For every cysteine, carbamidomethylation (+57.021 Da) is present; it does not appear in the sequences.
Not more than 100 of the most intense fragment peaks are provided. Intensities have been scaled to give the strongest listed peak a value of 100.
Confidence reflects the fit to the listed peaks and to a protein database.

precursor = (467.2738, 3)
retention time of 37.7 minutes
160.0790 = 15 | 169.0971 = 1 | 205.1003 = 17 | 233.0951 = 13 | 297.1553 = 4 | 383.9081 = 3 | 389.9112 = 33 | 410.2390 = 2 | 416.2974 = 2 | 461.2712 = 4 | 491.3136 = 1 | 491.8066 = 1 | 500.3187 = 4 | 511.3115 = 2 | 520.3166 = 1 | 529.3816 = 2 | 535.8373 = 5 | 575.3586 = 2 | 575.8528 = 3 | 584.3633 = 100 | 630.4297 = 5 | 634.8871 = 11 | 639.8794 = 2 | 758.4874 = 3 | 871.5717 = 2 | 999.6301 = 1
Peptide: MTPAQIQTLLRK
Estimated confidence: 99%
Formula: C61H110N18O17S
Calculated mass: 1398.8017 Da
Error: -1.5 ppm
Matched intensity: 90%
Observed mass: 1398.800 Da
What each peak is:
584.3633: y10²⁺
389.9112: y10³⁺
205.1003: a2
233.0951: b2
634.8871: y11²⁺
535.8373: y9²⁺
630.4297: y5
461.2712: precursor-H2O³⁺
297.1553: internal PAQ
500.3187: y8²⁺
758.4874: y6
575.8528: y10-NH3²⁺
871.5717: y7
575.3586: y10-H2O²⁺
416.2974: y3
410.2390: internal PAQI
529.3816: y4
491.8066: y8-NH3²⁺
999.6301: y8
169.0971: internal PA
491.3136: y8-H2O²⁺

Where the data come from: Experimental condition: run type: standard. How were the ions fragmented? By HCD. Origin: chemical peptide synthesis.